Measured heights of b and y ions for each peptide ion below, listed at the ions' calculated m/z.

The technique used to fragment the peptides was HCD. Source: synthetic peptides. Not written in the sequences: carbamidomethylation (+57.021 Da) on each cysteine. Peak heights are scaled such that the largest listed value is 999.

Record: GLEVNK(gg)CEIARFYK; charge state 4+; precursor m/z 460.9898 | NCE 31
(147.1128 340) [y(1)]
(171.1128 629) [b(2)]
(300.1554 150) [b(3)]
(307.1765 10) [y(4) 2+]
(310.1761 210) [y(2)]
(342.6950 100) [y(5) 2+]
(399.2371 240) [y(6) 2+]
(443.5642 130) [y(9) 3+]
(463.7584 240) [y(7) 2+]
(481.5785 200) [y(10) 3+]
(513.2667 30) [b(5)]
(514.6013 310) [y(11) 3+]
(543.7737 999) [y(8) 2+]
(557.6155 60) [y(12) 3+]
(613.3456 90) [y(4)]
(664.8427 529) [y(9) 2+]
(684.3828 340) [y(5)]
(721.8641 839) [y(10) 2+]
(771.3983 140) [y(11) 2+]
(797.4669 190) [y(6)]
(926.5094 120) [y(7)]
(1086.5400 160) [y(8)]

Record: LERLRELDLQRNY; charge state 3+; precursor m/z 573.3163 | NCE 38
(182.0812 40) [y(1)]
(243.1339 70) [b(2)]
(334.7137 100) [b(5) 2+]
(399.2350 120) [b(3)]
(452.2252 30) [y(3)]
(455.7771 30) [b(7) 2+]
(512.3191 20) [b(4)]
(513.2905 999) [b(8) 2+]
(569.8326 110) [b(9) 2+]
(580.2838 110) [y(4)]
(603.8149 20) [y(9) 2+]
(633.8619 100) [b(10) 2+]
(660.3569 80) [y(10) 2+]
(693.3679 290) [y(5)]
(808.3948 100) [y(6)]
(921.4789 30) [y(7)]
(1050.5215 30) [y(8)]

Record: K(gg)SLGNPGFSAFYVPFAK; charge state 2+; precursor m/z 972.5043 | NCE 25
(147.1128 60) [y(1)]
(218.1499 100) [y(2)]
(330.1772 80) [b(2)]
(443.2613 160) [b(3)]
(462.2711 999) [y(4)]
(500.2827 130) [b(4)]
(561.3395 70) [y(5)]
(614.3256 500) [b(5)]
(724.4028 70) [y(6)]
(871.4713 100) [y(7)]
(915.4683 270) [b(8)]
(942.5084 100) [y(8)]
(1029.5404 210) [y(9)]
(1330.6830 729) [y(12)]
(1383.6692 100) [b(12)]
(1482.7375 310) [b(13)]
(1501.7474 160) [y(14)]
(1614.8315 160) [y(15)]

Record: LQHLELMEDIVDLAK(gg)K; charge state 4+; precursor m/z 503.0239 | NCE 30
(147.1128 80) [y(1)]
(242.1499 40) [b(2)]
(287.1896 40) [y(4) 2+]
(311.1714 30) [b(5) 2+]
(344.7030 30) [y(5) 2+]
(367.7134 50) [b(6) 2+]
(379.2088 80) [b(3)]
(389.2507 230) [y(2)]
(394.2372 70) [y(6) 2+]
(433.2336 50) [b(7) 2+]
(460.2878 509) [y(3)]
(492.2929 80) [b(4)]
(497.7549 90) [b(8) 2+]
(555.2684 599) [b(9) 2+]
(573.3719 320) [y(4)]
(621.3355 300) [b(5)]
(688.3988 999) [y(5)]
(734.4196 370) [b(6)]
(787.4672 280) [y(6)]
(865.4600 210) [b(7)]
(994.5026 70) [b(8)]
(1109.5295 619) [b(9)]
(1222.6136 40) [b(10)]

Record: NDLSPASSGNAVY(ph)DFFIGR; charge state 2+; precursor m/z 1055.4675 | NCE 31
(175.1190 100) [y(1)]
(230.0771 480) [b(2)]
(232.1404 410) [y(2)]
(343.1612 769) [b(3)]
(345.2245 110) [y(3)]
(430.1932 310) [b(4)]
(492.2929 230) [y(4)]
(639.3613 370) [y(5)]
(754.3882 120) [y(6)]
(840.8745 999) [y(15) 2+]
(884.3906 90) [y(16) 2+]
(997.4179 629) [y(7)]
(998.4460 100) [y(18) 2+]
(1096.4863 470) [y(8)]
(1167.5234 400) [y(9)]
(1281.5664 250) [y(10)]
(1338.5878 519) [y(11)]
(1425.6199 410) [y(12)]
(1512.6519 290) [y(13)]
(1583.6890 190) [y(14)]
(1680.7418 539) [y(15)]